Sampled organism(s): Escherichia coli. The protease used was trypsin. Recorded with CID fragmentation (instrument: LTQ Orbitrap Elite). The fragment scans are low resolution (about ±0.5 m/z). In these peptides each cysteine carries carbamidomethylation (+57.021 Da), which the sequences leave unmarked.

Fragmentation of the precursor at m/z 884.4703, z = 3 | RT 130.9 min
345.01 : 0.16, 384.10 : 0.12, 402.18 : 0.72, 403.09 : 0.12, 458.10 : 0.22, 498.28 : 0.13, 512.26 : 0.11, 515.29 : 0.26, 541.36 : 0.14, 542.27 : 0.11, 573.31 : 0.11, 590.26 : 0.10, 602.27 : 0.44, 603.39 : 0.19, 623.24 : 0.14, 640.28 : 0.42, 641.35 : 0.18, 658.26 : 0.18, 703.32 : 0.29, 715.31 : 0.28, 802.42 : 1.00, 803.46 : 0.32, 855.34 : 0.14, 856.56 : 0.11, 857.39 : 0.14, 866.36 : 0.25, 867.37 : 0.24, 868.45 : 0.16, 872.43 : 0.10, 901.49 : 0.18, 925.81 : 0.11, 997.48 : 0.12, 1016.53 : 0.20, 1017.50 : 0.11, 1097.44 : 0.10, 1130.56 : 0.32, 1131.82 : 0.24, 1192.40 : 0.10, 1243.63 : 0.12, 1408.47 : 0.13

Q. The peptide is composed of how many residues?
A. 25 residues.

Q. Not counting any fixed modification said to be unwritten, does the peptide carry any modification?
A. The answer is no.

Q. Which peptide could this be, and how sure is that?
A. TENLTVSYGTDKVLNDVSLSLPTGK
Probability correct: 0.99

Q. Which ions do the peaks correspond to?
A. b3 (345.01), y4-H2O (384.10), y4 (402.18), y4 13C (403.09), b4 (458.10), y5-NH3 (498.28), y5 (515.29), y6 (602.27), y6 13C (603.39), b6-H2O (640.28), b6-H2O 13C (641.35), b6 (658.26), y7 (715.31), y8 (802.42), y8 13C (803.46), y17^2 (872.43), y9 (901.49), b17^2 (925.81), y19^2 (997.48), y10 (1016.53), y10 13C (1017.50), y21^2 (1097.44), y11 (1130.56), y12 (1243.63)

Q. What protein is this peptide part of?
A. Fe(3+) dicitrate transport ATP-binding protein FecE (fecE, P15031), residues 5 to 29.

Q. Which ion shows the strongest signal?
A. Ion y8 is the peak at m/z 802.42: the last 8 residues (SLSLPTGK), charge 1+.